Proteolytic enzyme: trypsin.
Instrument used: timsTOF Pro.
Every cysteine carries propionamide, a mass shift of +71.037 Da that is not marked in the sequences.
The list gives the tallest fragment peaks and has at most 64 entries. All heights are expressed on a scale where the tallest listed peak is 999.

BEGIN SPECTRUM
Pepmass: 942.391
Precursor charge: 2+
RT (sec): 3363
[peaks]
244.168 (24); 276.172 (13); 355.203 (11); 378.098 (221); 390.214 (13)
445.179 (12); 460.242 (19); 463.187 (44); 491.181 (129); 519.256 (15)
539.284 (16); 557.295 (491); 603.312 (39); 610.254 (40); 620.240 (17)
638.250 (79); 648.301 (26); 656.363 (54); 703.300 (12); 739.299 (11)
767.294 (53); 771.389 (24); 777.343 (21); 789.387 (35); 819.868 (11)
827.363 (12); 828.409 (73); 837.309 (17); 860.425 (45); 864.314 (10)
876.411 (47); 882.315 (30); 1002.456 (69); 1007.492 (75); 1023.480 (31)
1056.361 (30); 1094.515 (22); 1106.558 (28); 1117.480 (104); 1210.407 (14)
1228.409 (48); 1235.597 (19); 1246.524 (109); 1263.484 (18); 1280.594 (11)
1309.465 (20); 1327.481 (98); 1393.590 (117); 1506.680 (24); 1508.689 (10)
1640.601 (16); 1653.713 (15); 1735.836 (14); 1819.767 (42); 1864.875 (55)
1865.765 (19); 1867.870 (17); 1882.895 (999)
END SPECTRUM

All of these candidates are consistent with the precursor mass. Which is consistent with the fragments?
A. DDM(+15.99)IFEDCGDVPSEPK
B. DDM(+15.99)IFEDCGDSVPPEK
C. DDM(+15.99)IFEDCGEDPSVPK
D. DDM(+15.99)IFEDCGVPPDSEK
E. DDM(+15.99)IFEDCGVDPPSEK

The answer is A. b and y ions matched in the spectrum: 22 for A, 17 for B, 17 for C, 15 for D and 18 for E.

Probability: 99%
Peak assignments: y5 = 557.30; b3 = 378.10; b4 = 491.18; y12 = 1393.59; y11 = 1246.52; y10 = 1117.48; b11 = 1327.48; b5 = 638.25; y8 = 828.41; y9 = 1002.46; y6 = 656.36; b6 = 767.29; b10 = 1228.41; a4 = 463.19; a5 = 610.25; b7 = 882.32; b8 = 1056.36; y7 = 771.39; y13 = 1506.68; y2 = 244.17; b11-18 = 1309.47; y4 = 460.24; b11-64 = 1263.48; b5-18 = 620.24; y5-18 = 539.28; b14 = 1640.60; y14 = 1653.71; b10-18 = 1210.41; y14^2 = 827.36; a6 = 739.30; y3-18 = 355.20; b7-18 = 864.31